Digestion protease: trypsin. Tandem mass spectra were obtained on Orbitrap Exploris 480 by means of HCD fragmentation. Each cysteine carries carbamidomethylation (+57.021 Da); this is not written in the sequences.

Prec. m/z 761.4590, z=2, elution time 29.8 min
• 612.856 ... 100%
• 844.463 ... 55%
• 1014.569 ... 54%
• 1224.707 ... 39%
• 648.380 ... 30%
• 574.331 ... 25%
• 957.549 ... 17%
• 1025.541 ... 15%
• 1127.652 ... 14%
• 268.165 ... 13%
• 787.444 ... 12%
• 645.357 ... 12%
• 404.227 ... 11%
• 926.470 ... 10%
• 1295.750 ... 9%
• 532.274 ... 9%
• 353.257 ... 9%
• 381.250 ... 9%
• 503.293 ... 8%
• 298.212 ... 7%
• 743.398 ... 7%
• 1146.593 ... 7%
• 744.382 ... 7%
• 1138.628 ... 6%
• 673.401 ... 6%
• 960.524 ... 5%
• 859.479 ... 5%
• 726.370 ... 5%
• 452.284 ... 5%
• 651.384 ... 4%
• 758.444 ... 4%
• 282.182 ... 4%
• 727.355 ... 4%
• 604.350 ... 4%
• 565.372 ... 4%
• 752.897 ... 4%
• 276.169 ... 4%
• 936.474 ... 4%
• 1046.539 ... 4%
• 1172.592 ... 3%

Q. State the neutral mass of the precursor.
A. That works out to 1520.903 Da: (m/z − 1.00728) × 2.

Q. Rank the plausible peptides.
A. LLAPLGLGNVAVQTR (prob. 0.99)

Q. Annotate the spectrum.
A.
int. PLG	268.165
y(2)	276.169
int. LAP	282.182
b(3)	298.212
int. PLGL	381.250
y(3)	404.227
y(4)	503.293
b(6)	565.372
y(5)	574.331
y(12)-NH3^2+	604.350
y(12)^2+	612.856
y(13)^2+	648.380
y(6)	673.401
y(7)	787.444
y(8)	844.463
y(9)	957.549
y(10)	1014.569
y(11)	1127.652
y(12)	1224.707
y(13)	1295.750

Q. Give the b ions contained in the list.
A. b3 and b6.

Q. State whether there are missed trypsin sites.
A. None were missed.

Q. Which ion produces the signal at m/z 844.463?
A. The m/z 844.463 peak is y(8), meaning the last 8 residues (GNVAVQTR), charge 1+.

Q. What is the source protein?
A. DNA 3'-5' helicase II (BHS09_27440, A0AAE6G3R7), residues 299 to 313 (not unique: other genes encoding it, 1).